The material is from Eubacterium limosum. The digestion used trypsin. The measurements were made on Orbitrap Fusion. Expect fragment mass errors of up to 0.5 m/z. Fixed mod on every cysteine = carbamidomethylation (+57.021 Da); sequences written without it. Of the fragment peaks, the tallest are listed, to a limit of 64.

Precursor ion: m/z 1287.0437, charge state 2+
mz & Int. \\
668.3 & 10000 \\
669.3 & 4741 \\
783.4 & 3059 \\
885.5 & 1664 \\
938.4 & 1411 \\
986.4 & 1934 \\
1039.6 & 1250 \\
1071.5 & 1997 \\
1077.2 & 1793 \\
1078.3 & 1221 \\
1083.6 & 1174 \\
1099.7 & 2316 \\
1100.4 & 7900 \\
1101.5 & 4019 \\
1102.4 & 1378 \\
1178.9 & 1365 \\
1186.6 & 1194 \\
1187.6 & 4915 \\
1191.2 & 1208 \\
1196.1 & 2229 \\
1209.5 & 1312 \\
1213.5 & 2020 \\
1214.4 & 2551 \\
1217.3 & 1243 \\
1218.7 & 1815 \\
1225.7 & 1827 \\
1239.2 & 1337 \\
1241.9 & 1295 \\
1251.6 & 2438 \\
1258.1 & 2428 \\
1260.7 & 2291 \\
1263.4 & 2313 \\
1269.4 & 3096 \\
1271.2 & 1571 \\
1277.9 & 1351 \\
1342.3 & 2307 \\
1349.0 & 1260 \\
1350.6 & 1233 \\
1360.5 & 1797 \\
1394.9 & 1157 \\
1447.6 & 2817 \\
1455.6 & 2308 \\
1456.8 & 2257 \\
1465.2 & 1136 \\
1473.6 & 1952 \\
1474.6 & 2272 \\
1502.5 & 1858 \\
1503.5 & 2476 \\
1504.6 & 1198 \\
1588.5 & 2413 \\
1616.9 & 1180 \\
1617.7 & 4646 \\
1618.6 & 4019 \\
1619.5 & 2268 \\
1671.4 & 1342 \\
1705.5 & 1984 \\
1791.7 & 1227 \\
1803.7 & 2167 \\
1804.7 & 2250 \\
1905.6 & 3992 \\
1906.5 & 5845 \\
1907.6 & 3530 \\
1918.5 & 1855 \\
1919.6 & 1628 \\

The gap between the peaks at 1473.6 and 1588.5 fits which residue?
Here the gap is 114.9, a match for aspartate (D) with its residue mass of 115.0.

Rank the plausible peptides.
SIGYSFDWDCEIDTTDPNYFK
Confidence: near certain, 99%

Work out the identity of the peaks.
668.3 y5, 783.4 y6, 1100.4 y9, 1213.5 y10, 1502.5 y12, 1617.7 y13, 1803.7 y14, 1918.5 y15, 1077.2 y17^2, 1071.5 b9, 1360.5 b11, 1473.6 b12, 1588.5 b13, 1905.6 b16, 938.4 b8-H2O, 1455.6 b12-H2O, 1342.3 b11-H2O or y11, 1277.9 precursor-H2O^2, 669.3 y5 13C, 1101.5 y9 13C, 1456.8 b12-H2O 13C, 1618.6 y13 13C, 1804.7 y14 13C, 1919.6 y15 13C

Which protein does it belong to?
Leucine--tRNA ligase (leuS, A0ABT5UUW2), residues 114 to 134.

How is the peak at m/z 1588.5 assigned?
The ion at m/z 1588.5 is b13, corresponding to the first 13 residues (SIGYSFDWDCEID), charge 1+.